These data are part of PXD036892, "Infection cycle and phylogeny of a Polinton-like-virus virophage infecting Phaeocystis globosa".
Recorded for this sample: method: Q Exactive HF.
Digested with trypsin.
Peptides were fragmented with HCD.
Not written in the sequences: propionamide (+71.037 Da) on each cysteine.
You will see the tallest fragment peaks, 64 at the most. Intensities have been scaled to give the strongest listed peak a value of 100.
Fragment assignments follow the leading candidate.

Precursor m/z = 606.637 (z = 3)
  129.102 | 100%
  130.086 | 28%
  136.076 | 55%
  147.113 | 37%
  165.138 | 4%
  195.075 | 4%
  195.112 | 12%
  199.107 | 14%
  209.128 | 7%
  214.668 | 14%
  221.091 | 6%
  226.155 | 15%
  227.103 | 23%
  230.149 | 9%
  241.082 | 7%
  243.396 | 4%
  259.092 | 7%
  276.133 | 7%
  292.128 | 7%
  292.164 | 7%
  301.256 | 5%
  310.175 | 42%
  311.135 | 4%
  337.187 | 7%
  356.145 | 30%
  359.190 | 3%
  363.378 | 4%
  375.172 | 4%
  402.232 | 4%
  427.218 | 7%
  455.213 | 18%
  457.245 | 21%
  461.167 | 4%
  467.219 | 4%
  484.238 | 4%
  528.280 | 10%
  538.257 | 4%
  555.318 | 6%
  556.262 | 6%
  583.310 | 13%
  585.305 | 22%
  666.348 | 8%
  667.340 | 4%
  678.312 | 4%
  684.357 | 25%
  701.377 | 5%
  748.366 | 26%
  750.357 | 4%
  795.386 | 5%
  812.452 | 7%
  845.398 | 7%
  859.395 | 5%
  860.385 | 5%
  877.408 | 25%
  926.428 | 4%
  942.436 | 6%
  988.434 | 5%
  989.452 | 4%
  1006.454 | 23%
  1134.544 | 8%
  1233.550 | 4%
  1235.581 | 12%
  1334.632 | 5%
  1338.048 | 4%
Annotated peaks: y_1 147.113, y_2 310.175, y_3 457.245, y_4 528.280, y_5 585.305, y_6 748.366, y_7 877.408, y_8 1006.454, y_9 1134.544, y_10 1235.581, y_14++ 845.398, b_2 226.155, b_4 484.238, b_5 583.310, b_6 684.357, b_7 812.452, y_1-H2O 129.102, y_1-NH3 130.086, y_2-H2O 292.164, y_7-H2O 859.395, y_7-NH3 860.385, y_8-H2O 988.434, b_2-NH3 209.128, b_3-H2O 337.187, b_4-NH3 467.219, b_6-H2O 666.348, b_6-NH3 667.340, int(PE-CO) 199.107, int(YG) 221.091, int(PE) 227.103, int(TK) 230.149, int(EE-H2O) 241.082, int(EE) 259.092, int(GAF) 276.133, int(YGA) 292.128, int(PEE) 356.145, int(TKE) 359.190, int(PEEV) 455.213, int(PEEVT) 556.262, Y immonium 136.076
ID: KPEEVTKEEYGAFYK
Match confidence: 99%
Mods: none
Molecular formula: C84H124N18O27
Theoretical neutral mass: 1816.8883 Da
Explained intensity: 84%
Bonds covered: 13 of 14
Observed mass: 1816.889 Da
Stretches of unproven order: none